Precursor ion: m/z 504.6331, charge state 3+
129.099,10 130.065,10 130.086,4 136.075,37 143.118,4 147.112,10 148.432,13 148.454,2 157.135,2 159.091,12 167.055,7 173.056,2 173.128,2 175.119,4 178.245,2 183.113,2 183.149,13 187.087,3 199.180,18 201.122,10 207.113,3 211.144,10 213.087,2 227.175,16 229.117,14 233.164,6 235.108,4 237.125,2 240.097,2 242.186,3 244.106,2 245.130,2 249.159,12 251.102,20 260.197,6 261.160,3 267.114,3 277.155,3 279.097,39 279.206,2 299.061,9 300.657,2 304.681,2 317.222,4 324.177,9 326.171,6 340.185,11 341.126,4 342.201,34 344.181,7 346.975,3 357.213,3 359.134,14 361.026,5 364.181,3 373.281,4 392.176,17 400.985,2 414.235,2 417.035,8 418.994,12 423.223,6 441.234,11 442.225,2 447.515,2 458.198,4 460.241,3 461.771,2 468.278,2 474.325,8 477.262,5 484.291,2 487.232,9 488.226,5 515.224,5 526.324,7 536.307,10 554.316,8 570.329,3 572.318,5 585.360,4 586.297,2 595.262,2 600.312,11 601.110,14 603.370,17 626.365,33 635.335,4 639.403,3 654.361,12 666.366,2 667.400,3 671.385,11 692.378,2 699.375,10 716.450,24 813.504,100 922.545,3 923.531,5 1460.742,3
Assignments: 147.112 (y1); 260.197 (y2); 373.281 (y3); 474.325 (y4); 603.370 (y5); 716.450 (y6); 813.504 (y7); 242.186 (b2); 357.213 (b3); 414.235 (b4); 600.312 (b5); 300.657 (b5^2+); 699.375 (b6); 130.086 (y1-NH3); 585.360 (y5-H2O); 340.185 (b3-NH3); 572.318 (a5); 671.385 (a6); 326.171 (LET-H2O internal); 344.181 (LET internal); 359.134 (DGW internal); 441.234 (PLET internal); 487.232 (KDGW internal); 554.316 (PLETL internal); 667.400 (PLETLL internal); 159.091 (imm W)
Matches:
  LKDGWVPLETLLK (prob. 0.99)
Molecular formula: C72H118N16O19 | Calculated mass: 1510.8759 Da | Bonds covered: 11 of 12 | Source protein: HTH La-type RNA-binding domain-containing protein (g.31847, A0A1B6G0Z5) | Protein positions: 77-89 | Neutral mass: 1510.877 Da | Order not fixed by the main ion series: L1-K2

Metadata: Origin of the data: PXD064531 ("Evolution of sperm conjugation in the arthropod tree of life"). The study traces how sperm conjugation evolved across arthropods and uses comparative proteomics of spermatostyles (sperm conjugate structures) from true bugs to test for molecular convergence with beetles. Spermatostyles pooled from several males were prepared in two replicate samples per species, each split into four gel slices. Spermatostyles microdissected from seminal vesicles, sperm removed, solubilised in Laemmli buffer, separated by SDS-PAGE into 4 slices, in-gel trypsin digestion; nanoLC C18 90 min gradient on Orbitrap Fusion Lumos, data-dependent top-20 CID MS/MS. Experimental condition: organism: Cuerna striata; material: spermatostyles (pooled from several males); extract: SDS-PAGE gel slice, in-gel tryptic digest; fraction: gel slice 2. Digestion protease: trypsin. MS used: Orbitrap Fusion Lumos.